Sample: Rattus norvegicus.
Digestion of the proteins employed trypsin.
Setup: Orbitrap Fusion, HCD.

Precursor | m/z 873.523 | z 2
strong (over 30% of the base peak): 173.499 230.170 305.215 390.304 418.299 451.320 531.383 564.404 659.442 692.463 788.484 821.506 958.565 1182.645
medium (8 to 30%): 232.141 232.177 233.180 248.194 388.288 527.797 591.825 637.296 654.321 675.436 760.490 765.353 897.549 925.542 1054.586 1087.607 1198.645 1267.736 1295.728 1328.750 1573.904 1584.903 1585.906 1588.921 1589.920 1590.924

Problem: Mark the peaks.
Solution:
m/z 451.320: y1 +K[TMTpro]
m/z 564.404: y2 +I
m/z 692.463: y3 +Q
m/z 821.506: y4 +E
m/z 958.565: y5 +H
m/z 1087.607: y6 +E
m/z 1328.750: y8 +LQ
m/z 418.299: b1 +[TMTpro]-I
m/z 531.383: b2 +L
m/z 659.442: b3 +Q
m/z 788.484: b4 +E
m/z 925.542: b5 +H
m/z 1054.586: b6 +E
m/z 527.797: b6²⁺
m/z 1182.645: b7 +Q
m/z 591.825: b7²⁺
m/z 1295.728: b8 +I
m/z 675.436: y3-NH3
m/z 1198.645: y7-NH3
m/z 390.304: a1
m/z 760.490: a4
m/z 897.549: a5
m/z 1267.736: a8
m/z 305.215: intact tag

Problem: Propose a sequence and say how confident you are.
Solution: [TMTpro]-ILQEHEQIK[TMTpro] 99%

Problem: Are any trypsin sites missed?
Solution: None.